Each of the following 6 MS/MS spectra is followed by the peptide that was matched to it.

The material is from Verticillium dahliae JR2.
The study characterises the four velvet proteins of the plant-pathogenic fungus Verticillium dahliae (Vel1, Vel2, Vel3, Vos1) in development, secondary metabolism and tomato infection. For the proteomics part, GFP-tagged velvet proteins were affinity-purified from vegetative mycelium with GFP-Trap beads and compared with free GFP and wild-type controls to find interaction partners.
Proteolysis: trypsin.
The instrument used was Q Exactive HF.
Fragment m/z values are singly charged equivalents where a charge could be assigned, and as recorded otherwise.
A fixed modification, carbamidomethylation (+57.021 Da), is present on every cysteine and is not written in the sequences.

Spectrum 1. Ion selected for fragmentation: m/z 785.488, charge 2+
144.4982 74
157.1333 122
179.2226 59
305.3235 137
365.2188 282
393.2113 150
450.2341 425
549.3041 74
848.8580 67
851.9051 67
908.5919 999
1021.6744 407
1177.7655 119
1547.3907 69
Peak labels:
m/z 908.5919: y8
m/z 1021.6744: y9
m/z 1177.7655: y11
m/z 393.2113: b4
m/z 450.2341: b5
m/z 549.3041: b6
m/z 365.2188: a4
ID: [-17.0265]-QPAIGVLPLLSPILR
Assignment confidence: 90%
Modified residues: cyclisation to pyroglutamate on the N-terminus

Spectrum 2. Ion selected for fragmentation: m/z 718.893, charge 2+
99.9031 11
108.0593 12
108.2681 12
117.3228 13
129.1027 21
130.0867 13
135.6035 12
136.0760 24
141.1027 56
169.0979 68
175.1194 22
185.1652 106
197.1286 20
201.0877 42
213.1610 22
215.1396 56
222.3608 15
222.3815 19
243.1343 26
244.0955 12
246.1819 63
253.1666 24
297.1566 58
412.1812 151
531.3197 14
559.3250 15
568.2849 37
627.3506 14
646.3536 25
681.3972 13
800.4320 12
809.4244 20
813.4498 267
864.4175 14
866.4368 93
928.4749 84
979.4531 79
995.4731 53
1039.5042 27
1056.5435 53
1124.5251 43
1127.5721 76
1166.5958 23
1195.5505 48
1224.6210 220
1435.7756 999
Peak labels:
m/z 246.1819: y2
m/z 531.3197: y5
m/z 813.4498: y8
m/z 928.4749: y9
m/z 1056.5435: y10
m/z 1127.5721: y11
m/z 1224.6210: y12
m/z 213.1610: b2
m/z 129.1027: y1-18
m/z 130.0867: y1-17
m/z 1039.5042: y10-17
m/z 185.1652: a2
m/z 297.1566: PAQ internal
m/z 412.1812: PAQD internal
ID: IVPAQDPNAGLDVK
Assignment confidence: 99%
Modified residues: none

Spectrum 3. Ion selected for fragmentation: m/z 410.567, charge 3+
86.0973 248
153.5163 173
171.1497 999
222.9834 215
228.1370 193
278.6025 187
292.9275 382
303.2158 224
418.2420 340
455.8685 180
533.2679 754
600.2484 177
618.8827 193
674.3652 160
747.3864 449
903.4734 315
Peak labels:
m/z 303.2158: y2
m/z 418.2420: y3
m/z 533.2679: y4
m/z 747.3864: y6
m/z 903.4734: y8
m/z 171.1497: a2
m/z 86.0973: immonium L/I
ID: VVQGVTIDDRK
Assignment confidence: 99%
Modified residues: none

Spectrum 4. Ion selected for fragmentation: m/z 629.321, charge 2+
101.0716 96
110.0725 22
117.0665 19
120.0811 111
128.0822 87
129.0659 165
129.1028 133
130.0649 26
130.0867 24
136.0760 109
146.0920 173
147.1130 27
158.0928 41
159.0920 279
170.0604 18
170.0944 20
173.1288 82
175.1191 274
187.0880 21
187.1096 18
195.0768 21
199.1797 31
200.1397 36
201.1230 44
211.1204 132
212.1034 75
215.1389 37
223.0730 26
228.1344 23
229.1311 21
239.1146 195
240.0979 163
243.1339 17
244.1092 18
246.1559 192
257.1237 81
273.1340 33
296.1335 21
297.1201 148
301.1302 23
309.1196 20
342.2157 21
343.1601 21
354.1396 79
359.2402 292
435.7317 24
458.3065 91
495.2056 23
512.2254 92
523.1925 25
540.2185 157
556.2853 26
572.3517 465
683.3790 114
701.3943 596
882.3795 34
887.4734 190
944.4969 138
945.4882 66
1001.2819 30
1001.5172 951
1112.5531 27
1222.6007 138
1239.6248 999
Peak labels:
m/z 175.1191: y1
m/z 246.1559: y2
m/z 359.2402: y3
m/z 458.3065: y4
m/z 572.3517: y5
m/z 701.3943: y6
m/z 887.4734: y7
m/z 944.4969: y8
m/z 1001.5172: y9
m/z 257.1237: b2
m/z 158.0928: y1-17
m/z 342.2157: y3-17
m/z 683.3790: y6-18
m/z 435.7317: y7-17(2+)
m/z 1112.5531: y10-17
m/z 556.2853: y10-18(2+)
m/z 239.1146: b2-18
m/z 240.0979: b2-17
m/z 296.1335: b3-18
m/z 297.1201: b3-17
m/z 354.1396: b4-17
m/z 540.2185: b5-17
m/z 882.3795: b8-17
m/z 101.0716: a1
m/z 229.1311: a2
m/z 244.1092: GW internal
m/z 301.1302: GGW internal
m/z 343.1601: ENV internal
m/z 159.0920: immonium W
ID: QQGGWENVLAR
Assignment confidence: 99%
Modified residues: none

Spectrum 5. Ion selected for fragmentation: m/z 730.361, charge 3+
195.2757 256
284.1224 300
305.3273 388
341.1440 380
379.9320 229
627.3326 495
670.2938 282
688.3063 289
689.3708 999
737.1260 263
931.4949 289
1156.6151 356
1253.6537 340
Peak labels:
m/z 689.3708: y5
m/z 931.4949: y7
m/z 1156.6151: y9
m/z 1253.6537: y10
m/z 627.3326: y10(2+)
m/z 284.1224: b3
m/z 341.1440: b4
ID: [+42.0106]-SGPGVGFEYPPQEISWLQR
Assignment confidence: 90%
Modified residues: acetylation on the N-terminus

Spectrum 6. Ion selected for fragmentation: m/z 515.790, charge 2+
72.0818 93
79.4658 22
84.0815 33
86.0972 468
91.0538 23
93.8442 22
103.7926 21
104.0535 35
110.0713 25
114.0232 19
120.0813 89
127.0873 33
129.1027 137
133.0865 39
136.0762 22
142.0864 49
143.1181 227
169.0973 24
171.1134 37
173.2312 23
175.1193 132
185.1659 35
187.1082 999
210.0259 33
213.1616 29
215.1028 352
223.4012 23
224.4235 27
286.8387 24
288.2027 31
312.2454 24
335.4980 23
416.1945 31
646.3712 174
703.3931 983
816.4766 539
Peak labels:
m/z 175.1193: y1
m/z 288.2027: y2
m/z 646.3712: y5
m/z 703.3931: y6
m/z 816.4766: y7
m/z 215.1028: b2
m/z 187.1082: a2
m/z 143.1181: LG-28 internal
m/z 171.1134: LG internal
m/z 185.1659: VL-28 internal
m/z 213.1616: VL internal
m/z 416.1945: LGMN internal
m/z 72.0818: immonium V
m/z 86.0972: immonium L/I
m/z 104.0535: immonium M
ID: DVLGMNLLR
Assignment confidence: 99%
Modified residues: none